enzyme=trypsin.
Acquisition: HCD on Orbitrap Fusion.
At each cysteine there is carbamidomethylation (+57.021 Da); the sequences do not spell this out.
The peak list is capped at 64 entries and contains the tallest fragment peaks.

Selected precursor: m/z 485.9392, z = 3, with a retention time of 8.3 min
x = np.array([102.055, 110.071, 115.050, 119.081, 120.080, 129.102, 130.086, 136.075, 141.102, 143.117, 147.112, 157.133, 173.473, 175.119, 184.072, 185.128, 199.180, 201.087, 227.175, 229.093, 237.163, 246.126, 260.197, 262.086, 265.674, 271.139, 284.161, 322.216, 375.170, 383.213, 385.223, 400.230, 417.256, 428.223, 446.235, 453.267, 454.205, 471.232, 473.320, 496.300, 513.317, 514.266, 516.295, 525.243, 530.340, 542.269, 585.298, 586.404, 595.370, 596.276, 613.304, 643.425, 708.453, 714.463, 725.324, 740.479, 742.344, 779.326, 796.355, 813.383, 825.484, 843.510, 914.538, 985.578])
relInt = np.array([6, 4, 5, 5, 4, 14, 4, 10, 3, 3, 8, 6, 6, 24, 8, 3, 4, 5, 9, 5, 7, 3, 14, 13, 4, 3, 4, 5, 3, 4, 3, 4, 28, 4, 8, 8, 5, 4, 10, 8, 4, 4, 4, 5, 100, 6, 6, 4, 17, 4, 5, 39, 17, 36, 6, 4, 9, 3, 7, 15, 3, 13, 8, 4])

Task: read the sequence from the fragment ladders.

The precursor has m/z 485.9392 and charge 3+, which gives a neutral mass of 1454.796 Da.

y ladder from the C-terminus, baseline water + proton = 19.018:
y1 175.119: +156.101 = R
y ion 417.256: +242.137 = possibly E + L/I, or K + N
y ion 530.340: +113.084 = L/I
y ion 643.425: +113.085 = L/I
y ion 714.463: +71.038 = A
y ion 843.510: +129.047 = E
y ion 914.538: +71.028 = A
y ion 985.578: +71.040 = A
Beyond the last y ion, up to the whole peptide (MH+): 470.23 = residues left unassigned

b ladder, read from the N-terminal end, beginning with a proton (1.007):
b2 229.093: +228.086 = possibly M + P, or N + N
b ion 471.232: +242.139 = possibly E + L/I, or K + N
b ion 542.269: +71.037 = A
b ion 613.304: +71.035 = A
b ion 742.344: +129.040 = E
b ion 813.383: +71.039 = A

Putting the steps together: [228.086][242.139]AAEALL[242.137]R. This is not a full sequence. L = Leu or Ile.

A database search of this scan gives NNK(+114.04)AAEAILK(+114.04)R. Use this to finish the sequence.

228.086 = NN (calculated 228.086)
242.139 = K(+114.04) (calculated 242.138)
242.137 = K(+114.04) (calculated 242.138)
Whole peptide: calculated 1454.795 Da, measured 1454.796.

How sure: 90%
Identified fragments: 175.119 = y1 +R | 417.256 = y2 +K(+114.04) | 530.340 = y3 +L | 265.674 = y3^2+ | 643.425 = y4 +I | 322.216 = y4^2+ | 714.463 = y5 +A | 843.510 = y6 +E | 914.538 = y7 +A | 985.578 = y8 +A | 229.093 = b2 +NN | 471.232 = b3 +K(+114.04) | 542.269 = b4 +A | 613.304 = b5 +A | 742.344 = b6 +E | 813.383 = b7 +A | 400.230 = y2-NH3 | 513.317 = y3-NH3 | 454.205 = b3-NH3 | 525.243 = b4-NH3 | 596.276 = b5-NH3 | 725.324 = b6-NH3 | 796.355 = b7-NH3 | 157.133 = internal-AI-CO | 185.128 = internal-AI | 199.180 = internal-IL-CO | 201.087 = internal-AE | 227.175 = internal-IL | 428.223 = internal-NK(+114.04)A | 102.055 = immonium E